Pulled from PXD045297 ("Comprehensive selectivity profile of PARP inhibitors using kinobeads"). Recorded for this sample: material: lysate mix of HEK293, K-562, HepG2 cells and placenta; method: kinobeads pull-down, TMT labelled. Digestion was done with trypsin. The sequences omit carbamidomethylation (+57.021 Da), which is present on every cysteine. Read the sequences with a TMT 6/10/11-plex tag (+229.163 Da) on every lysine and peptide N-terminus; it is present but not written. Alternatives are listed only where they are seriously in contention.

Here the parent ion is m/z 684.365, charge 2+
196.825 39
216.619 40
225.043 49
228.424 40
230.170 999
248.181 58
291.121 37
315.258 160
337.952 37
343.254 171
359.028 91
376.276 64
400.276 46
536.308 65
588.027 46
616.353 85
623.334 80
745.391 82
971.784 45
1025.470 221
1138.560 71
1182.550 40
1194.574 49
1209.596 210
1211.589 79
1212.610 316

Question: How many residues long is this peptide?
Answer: 8 amino acid residues.

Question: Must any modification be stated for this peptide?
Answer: No, none to report.

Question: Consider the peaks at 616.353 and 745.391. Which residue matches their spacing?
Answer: Observed 129.038, residue mass 129.043, matched to glutamate (E).

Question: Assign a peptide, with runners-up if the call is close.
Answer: LGSEESCK, 0.99

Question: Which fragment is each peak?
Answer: {"230.17": "cleaved tag", "315.26": "a1", "343.25": "b1", "376.28": "y1", "400.28": "b2", "536.31": "y2", "616.35": "b4", "623.33": "y3", "745.39": "b5", "1025.47": "y7"}

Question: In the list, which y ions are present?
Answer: y1, y2, y3 and y7.

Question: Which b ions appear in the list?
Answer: b1, b2, b4 and b5.